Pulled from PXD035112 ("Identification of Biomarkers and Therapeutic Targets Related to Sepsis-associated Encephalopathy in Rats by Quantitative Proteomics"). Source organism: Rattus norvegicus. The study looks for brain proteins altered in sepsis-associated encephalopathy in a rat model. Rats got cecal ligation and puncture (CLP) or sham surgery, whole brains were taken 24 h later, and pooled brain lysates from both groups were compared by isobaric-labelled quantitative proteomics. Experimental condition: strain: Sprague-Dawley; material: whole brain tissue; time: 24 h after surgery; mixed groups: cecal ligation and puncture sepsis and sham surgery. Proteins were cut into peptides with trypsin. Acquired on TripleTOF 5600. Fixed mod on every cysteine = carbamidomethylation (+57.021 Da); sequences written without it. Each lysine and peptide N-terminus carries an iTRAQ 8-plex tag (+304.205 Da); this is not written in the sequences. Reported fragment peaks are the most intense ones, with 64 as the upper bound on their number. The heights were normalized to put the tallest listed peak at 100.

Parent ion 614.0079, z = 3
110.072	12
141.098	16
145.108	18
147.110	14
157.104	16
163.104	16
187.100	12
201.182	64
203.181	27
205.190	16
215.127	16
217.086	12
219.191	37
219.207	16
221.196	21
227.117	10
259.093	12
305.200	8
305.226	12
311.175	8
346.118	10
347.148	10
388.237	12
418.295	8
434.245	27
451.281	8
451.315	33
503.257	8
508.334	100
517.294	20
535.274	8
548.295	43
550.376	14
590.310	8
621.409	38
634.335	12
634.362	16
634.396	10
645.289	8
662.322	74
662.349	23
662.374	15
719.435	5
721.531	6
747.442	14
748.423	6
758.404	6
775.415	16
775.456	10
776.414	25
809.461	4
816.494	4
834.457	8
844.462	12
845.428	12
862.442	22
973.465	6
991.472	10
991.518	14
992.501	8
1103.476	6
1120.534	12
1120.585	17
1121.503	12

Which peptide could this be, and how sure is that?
{"ENNLSEEVLGK": 0.99}

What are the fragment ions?
434.25 = b1, 451.32 = y1, 508.33 = y2, 548.30 = b2, 621.41 = y3, 634.34 = a3, 662.35 = b3, 758.40 = b4-NH3, 775.42 = b4, 834.46 = a5, 844.46 = b5-H2O, 845.43 = b5-NH3, 862.44 = b5, 973.47 = b6-H2O, 991.52 = b6, 1120.53 = b7